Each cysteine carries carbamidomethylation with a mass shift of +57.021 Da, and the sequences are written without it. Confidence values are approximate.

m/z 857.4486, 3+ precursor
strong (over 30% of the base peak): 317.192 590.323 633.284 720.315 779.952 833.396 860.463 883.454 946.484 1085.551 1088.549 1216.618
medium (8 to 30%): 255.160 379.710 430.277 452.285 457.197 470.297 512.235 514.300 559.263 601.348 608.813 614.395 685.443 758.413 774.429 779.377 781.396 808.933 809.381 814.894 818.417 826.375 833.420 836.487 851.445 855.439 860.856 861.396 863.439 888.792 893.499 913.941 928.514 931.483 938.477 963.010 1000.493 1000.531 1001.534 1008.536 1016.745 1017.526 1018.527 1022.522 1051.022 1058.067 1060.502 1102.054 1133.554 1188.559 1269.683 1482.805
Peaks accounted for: 317.19 is y3; 430.28 is y4; 614.40 is y6; 685.44 is y7; 928.51 is y9; 1088.55 is y10; 1051.02 is y21^2; 470.30 is b5; 1085.55 is b12; 1269.68 is b14; 1482.81 is b16; 452.29 is b5-H2O; 851.45 is p-H2O^3
Candidates:
1) LAALTPGFAGADIANVCNEAALIAAR [0.90]
Molecular formula: C112H184N32O35S; Intensity explained: 24%; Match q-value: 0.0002; Measured neutral mass: 2569.324 Da

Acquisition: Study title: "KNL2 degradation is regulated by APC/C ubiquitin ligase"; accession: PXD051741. Sample origin: Arabidopsis thaliana. Digestion enzyme: trypsin. Spectrometer: maXis.